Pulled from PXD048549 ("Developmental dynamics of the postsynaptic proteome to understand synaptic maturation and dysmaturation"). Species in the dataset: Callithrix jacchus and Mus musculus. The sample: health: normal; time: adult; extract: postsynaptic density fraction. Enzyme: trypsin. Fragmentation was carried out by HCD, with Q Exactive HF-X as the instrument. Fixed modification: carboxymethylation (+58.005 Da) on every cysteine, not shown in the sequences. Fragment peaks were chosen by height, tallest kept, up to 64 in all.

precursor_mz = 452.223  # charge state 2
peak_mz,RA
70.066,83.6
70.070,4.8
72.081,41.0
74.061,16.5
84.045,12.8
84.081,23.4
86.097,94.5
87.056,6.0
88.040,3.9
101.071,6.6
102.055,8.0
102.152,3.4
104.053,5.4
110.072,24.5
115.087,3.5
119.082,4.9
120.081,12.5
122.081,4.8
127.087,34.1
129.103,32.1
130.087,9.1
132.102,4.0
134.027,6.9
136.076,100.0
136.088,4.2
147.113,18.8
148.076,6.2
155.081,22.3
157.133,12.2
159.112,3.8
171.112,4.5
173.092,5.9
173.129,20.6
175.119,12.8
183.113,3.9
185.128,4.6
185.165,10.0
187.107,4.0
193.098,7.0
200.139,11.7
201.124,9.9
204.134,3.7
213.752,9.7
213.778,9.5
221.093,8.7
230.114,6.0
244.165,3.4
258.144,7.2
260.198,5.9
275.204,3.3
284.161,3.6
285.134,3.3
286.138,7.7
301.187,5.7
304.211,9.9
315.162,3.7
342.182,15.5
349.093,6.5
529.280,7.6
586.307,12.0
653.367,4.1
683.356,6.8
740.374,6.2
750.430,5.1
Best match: YGPGPMGPK
Probability correct: 99%
Calculated mass: 902.4320 Da | Order not shown by the fragments: P5-M6
Fragment ions:
| m/z | ion |
|---|---|
| 147.113 | y1 |
| 244.165 | y2 |
| 301.187 | y3 |
| 529.280 | y5 |
| 586.307 | y6 |
| 683.356 | y7 |
| 342.182 | y7^2 |
| 740.374 | y8 |
| 221.093 | b2 |
| 129.103 | y1-18 |
| 130.087 | y1-17 |
| 284.161 | y3-17 |
| 193.098 | a2 |
| 70.066 | immonium P |
| 84.081 | immonium K-17 |
| 104.053 | immonium M |
| 136.076 | immonium Y |